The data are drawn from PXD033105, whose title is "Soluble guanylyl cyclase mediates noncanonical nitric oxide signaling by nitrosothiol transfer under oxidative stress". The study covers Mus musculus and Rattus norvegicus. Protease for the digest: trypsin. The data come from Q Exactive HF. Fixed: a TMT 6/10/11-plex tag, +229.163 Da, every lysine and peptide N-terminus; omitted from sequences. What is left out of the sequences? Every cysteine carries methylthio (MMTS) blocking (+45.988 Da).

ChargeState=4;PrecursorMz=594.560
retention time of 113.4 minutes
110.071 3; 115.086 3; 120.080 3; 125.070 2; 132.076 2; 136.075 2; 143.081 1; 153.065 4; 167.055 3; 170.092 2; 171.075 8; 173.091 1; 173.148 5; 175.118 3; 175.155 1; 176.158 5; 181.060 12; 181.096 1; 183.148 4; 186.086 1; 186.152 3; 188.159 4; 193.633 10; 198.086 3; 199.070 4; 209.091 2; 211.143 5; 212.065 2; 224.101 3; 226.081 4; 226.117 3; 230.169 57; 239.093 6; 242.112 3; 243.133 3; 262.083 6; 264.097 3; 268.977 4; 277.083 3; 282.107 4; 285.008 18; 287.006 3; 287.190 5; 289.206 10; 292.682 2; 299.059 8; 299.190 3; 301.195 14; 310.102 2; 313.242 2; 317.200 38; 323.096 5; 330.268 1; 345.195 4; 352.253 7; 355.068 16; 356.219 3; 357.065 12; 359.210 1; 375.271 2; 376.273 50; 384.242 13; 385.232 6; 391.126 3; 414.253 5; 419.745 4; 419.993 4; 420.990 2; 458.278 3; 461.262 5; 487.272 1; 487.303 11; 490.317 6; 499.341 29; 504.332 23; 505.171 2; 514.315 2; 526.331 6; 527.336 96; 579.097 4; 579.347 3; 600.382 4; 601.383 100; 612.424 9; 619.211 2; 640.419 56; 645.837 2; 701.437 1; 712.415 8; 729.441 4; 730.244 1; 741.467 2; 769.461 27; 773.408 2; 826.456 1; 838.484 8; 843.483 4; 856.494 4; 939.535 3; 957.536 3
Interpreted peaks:
| m/z | ion |
|---|---|
| 376.273 | y1 |
| 504.332 | y2 |
| 601.383 | y3 |
| 301.195 | y3(2+) |
| 729.441 | y4 |
| 843.483 | y5 |
| 317.200 | b1 |
| 414.253 | b2 |
| 527.336 | b3 |
| 640.419 | b4 |
| 769.461 | b5 |
| 856.494 | b6 |
| 957.536 | b7 |
| 487.303 | y2-17 |
| 292.682 | y3-17(2+) |
| 712.415 | y4-17 |
| 826.456 | y5-17 |
| 838.484 | b6-18 |
| 939.535 | b7-18 |
| 289.206 | a1 |
| 499.341 | a3 |
| 612.424 | a4 |
| 741.467 | a5 |
| 173.091 | internal TA |
| 183.148 | internal PL-28 |
| 186.086 | internal AN |
| 211.143 | internal PL |
| 226.117 | internal QP |
| 243.133 | internal IE |
| 262.083 | internal NM(ox) |
| 277.083 | internal M(ox)E |
| 391.126 | internal NM(ox)E |
| 505.171 | internal NM(ox)EN |
| 230.169 | cleaved tag |
Top hit: SPLIESTANM(ox)ENNQPQK
Estimated confidence: confident, 99%
PTMs: oxidation on M10 | Formula: C94[13C]8H169N25[15N]2O35S | Explained intensity: 68% | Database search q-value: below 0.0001 | Precursor neutral mass: 2374.211 Da | Residues whose order the peaks leave open: A8-N12